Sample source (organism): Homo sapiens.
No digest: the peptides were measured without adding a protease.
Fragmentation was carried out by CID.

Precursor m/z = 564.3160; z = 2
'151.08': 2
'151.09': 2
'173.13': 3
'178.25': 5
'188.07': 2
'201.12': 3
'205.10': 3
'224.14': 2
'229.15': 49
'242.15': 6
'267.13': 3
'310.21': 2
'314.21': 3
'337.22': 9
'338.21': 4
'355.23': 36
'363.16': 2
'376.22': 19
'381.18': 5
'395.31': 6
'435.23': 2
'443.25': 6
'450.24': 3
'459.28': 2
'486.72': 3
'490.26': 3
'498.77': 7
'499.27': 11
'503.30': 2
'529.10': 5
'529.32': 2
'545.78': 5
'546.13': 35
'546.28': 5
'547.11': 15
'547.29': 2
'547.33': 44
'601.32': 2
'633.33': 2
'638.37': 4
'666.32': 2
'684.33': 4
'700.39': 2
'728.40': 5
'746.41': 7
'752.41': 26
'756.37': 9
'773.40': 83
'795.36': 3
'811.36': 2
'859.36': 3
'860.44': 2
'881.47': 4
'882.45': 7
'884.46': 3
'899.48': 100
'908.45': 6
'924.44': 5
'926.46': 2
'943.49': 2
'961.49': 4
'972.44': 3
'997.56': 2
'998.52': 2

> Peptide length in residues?
Residues: 9.

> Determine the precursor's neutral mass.
By the relation M = (m/z − 1.00728) × 2, M is 1126.617 Da.

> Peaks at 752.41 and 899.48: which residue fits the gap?
It works out to 147.07, which fits phenylalanine (F) (residue mass 147.07).

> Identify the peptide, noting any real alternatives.
QIIPWNFPL (confident, 99%)

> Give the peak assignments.
224.14 → b2-H2O
229.15 → y2
242.15 → b2
337.22 → b3-H2O
338.21 → b3-NH3
355.23 → b3
376.22 → y3
490.26 → y4
638.37 → b5
752.41 → b6
756.37 → y6-NH3
773.40 → y6
881.47 → b7-H2O
882.45 → b7-NH3
899.48 → b7

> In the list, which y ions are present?
y2, y3, y4 and y6.

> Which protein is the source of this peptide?
Aldehyde dehydrogenase 1A1 (ALDH1A1, P00352), residues 165 to 173; it is shared, with other genes numbering 3.

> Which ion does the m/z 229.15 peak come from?
The annotation at m/z 229.15 is y2, which stands for the last 2 residues (PL), charge 1+.

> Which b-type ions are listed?
b2, b3, b5, b6 and b7.